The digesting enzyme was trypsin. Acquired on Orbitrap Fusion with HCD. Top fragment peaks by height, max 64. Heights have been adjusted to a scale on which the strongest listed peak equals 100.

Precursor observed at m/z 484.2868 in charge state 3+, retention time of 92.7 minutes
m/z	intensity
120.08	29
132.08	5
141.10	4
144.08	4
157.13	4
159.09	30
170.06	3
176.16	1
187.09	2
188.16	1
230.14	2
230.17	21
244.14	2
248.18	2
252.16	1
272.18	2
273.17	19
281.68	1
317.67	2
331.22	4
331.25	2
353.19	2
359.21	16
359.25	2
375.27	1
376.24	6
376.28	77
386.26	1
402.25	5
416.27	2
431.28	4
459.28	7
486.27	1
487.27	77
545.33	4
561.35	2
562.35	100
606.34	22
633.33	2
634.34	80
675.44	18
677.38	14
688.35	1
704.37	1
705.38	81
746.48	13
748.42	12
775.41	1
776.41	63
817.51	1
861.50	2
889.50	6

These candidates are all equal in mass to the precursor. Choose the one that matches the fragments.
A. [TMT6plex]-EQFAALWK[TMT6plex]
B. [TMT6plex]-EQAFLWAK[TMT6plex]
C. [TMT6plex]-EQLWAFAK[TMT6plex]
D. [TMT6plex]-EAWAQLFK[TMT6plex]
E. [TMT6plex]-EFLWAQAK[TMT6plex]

Answer: A

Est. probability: 99%
Fragment matches: y1 at 376.28 | y2 at 562.35 | y2²⁺ at 281.68 | y3 at 675.44 | y4 at 746.48 | y5 at 817.51 | b1 at 359.21 | b2 at 487.27 | b3 at 634.34 | b4 at 705.38 | b5 at 776.41 | b6 at 889.50 | y1-NH3 at 359.25 | y2-NH3 at 545.33 | y2-NH3²⁺ at 273.17 | b4-NH3 at 688.35 | a1 at 331.22 | a2 at 459.28 | a3 at 606.34 | a4 at 677.38 | a5 at 748.42 | a6 at 861.50 | imm(F) at 120.08 | imm(W) at 159.09 | whole tag at 230.17